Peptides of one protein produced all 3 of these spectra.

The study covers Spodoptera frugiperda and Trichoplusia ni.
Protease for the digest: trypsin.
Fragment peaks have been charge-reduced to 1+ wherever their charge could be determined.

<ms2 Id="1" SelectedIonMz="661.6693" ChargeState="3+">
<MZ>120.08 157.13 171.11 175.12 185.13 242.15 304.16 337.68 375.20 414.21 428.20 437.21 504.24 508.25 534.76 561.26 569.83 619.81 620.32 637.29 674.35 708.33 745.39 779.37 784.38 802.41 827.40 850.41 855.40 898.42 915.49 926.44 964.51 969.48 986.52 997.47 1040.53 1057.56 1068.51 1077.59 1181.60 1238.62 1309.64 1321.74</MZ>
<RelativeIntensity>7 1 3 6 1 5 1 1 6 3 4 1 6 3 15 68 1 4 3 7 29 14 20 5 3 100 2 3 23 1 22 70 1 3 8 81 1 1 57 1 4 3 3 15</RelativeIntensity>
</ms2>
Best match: AVEHAEAFAAALGALGEAER
Confidence: 99%
Fragment annotation: 802.41 (y(8)); 997.47 (b(10)); 926.44 (b(9)); 561.26 (y(5)); 1068.51 (b(11)); 674.35 (y(6)); 855.40 (b(8)); 915.49 (y(9)); 745.39 (y(7)); 534.76 (b(11)++); 708.33 (b(7)); 986.52 (y(10)); 637.29 (b(6)); 120.08 (imm. F); 504.24 (y(4)); 375.20 (y(3)); 175.12 (y(1)); 242.15 (internal ALG); 1181.60 (b(12)); 428.20 (b(8)++); 619.81 (b(13)++); 508.25 (b(5)); 969.48 (a(10)); 171.11 (b(2)); 1238.62 (b(13)); 157.13 (internal AL-CO); 1057.56 (y(11)); 1040.53 (y(11)-NH3); 304.16 (y(2)); 337.68 (y(6)++); 185.13 (internal AL); 437.21 (b(4))

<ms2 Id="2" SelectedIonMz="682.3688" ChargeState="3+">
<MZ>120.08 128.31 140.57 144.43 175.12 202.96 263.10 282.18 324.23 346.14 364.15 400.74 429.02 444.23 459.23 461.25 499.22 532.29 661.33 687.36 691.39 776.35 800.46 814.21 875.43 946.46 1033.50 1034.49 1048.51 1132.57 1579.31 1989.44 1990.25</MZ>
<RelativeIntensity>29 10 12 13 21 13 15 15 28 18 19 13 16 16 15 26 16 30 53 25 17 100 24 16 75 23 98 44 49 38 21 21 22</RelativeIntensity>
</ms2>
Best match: FDTLPILLVSAVDEATANR
Confidence: 99%
Fragment annotation: 776.35 (y(7)); 1033.50 (y(10)); 875.43 (y(8)); 661.33 (y(6)); 1132.57 (y(11)); 532.29 (y(5)); 120.08 (imm. F); 324.23 (internal LPI); 461.25 (y(4)); 800.46 (b(7)); 946.46 (y(9)); 175.12 (y(1)); 364.15 (b(3)); 346.14 (b(3)-H2O); 263.10 (b(2)); 459.23 (b(4)-H2O)

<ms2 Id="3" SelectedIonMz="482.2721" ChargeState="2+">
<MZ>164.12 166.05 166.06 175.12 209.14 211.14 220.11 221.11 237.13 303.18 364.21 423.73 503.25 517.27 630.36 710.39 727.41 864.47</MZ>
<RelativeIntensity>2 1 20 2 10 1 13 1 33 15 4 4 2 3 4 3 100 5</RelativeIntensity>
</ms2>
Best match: VHPLVDGAR
Confidence: 99%
Fragment annotation: 727.41 (y(7)); 237.13 (b(2)); 303.18 (y(3)); 209.14 (a(2)); 864.47 (y(8)); 630.36 (y(6)); 423.73 (y(8)-H2O++); 364.21 (y(7)++); 517.27 (y(5)); 175.12 (y(1))

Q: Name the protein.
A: Uncharacterized protein LOC113501381 (LOC113501381, A0A7E5WCE1, Trichoplusia ni).

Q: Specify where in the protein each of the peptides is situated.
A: FDTLPILLVSAVDEATANR (4-22), VHPLVDGAR (59-67), AVEHAEAFAAALGALGEAER (194-213).

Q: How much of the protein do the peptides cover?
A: The protein has 248 residues and they cover 48 of them (19%).